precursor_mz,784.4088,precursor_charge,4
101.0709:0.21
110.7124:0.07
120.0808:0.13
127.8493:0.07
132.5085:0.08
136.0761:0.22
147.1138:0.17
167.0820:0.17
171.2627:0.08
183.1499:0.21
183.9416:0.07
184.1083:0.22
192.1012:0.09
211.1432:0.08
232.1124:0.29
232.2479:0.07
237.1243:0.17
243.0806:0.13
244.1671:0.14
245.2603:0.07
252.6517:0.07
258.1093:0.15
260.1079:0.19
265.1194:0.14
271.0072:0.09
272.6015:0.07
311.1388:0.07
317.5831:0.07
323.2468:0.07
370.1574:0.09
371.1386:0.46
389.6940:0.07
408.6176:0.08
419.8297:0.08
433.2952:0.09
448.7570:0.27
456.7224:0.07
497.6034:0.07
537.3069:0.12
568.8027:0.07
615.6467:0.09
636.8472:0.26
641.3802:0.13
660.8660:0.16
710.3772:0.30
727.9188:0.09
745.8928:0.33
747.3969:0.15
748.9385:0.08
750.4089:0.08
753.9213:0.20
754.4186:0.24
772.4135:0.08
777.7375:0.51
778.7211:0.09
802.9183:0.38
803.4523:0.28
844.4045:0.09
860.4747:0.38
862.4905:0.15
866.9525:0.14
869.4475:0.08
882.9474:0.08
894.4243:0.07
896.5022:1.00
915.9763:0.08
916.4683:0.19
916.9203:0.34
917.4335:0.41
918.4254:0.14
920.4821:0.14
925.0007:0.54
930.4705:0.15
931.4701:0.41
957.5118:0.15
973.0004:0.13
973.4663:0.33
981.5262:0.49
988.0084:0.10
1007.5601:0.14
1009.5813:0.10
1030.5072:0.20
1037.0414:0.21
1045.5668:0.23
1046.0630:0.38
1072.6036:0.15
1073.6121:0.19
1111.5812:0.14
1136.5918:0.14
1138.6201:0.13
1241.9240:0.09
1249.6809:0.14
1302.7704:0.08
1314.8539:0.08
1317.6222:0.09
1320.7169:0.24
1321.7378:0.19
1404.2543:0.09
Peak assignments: 101.0709 a1, 120.0808 immonium F, 147.1138 y1, 568.8027 y9++, 660.8660 y11++, 747.3969 y6, 753.9213 y13++, 754.4186 y13++ M+1, 803.4523 y14++, 860.4747 y7, 896.5022 b7-H2O, 915.9763 y16-H2O++, 916.4683 y16-NH3++, 925.0007 y16++, 973.0004 y17-NH3++, 981.5262 y17++, 1007.5601 y8, 1037.0414 y18-NH3++, 1045.5668 y18++, 1046.0630 y18++ M+1, 1136.5918 y9, 1249.6809 y10, 1320.7169 y11
Match: QRPTFRQMQLENVSVALEFLDRESIK, 90%
Modified residues: none
Share of listed intensity explained: 34%
Bonds covered: 12 of 25

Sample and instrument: The specimen is from Homo sapiens. Fragmentation was done with HCD.